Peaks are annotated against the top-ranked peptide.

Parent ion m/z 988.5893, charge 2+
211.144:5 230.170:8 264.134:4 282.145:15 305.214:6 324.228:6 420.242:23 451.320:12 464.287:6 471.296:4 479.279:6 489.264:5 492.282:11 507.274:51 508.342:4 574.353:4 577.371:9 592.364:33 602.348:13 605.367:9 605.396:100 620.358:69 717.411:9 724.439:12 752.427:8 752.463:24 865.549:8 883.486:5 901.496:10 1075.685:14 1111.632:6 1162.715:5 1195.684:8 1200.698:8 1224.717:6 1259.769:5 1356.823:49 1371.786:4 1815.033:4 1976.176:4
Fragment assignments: y1 451.32 | y2 508.34 | y3 605.40 | y4 752.46 | y5 865.55 | y7 1075.69 | y8 1162.72 | y9 1259.77 | y10 1356.82 | b1 420.24 | b2 507.27 | b3 620.36 | b4 717.41 | b6 901.50 | b8 1111.63 | b9 1224.72 | b10 1371.79 | b2-H2O 489.26 | b3-H2O 602.35 | b6-H2O 883.49 | a2 479.28 | a3 592.36 | prec 1976.18 | internal LP 211.14 | internal PPS-H2O 264.13 | internal PPS 282.15 | internal PLL 324.23 | internal PLLF 471.30 | internal PPSPL 492.28 | internal PPSPLL 605.37 | intact tag 305.21
Leading candidate: (tmtpro)-DSLPPSPLLFPGK(tmtpro) - 99%
Calculated mass: 1975.1639 Da
Error: +0.1 ppm
Cleavages seen: 11 of 12
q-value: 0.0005
Protein: NHL repeat-containing protein 2 (NHLRC2, Q8NBF2)
Residues: 216-228
Observed mass: 1975.164 Da
Stretches of unproven order: P7-L8

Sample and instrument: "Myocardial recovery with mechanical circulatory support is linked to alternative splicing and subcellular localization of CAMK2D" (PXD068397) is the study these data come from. Source organism: Homo sapiens. Protease: trypsin. Instrument: Q Exactive HF-X. Fragment m/z values are singly charged equivalents where a charge could be assigned, and as recorded otherwise.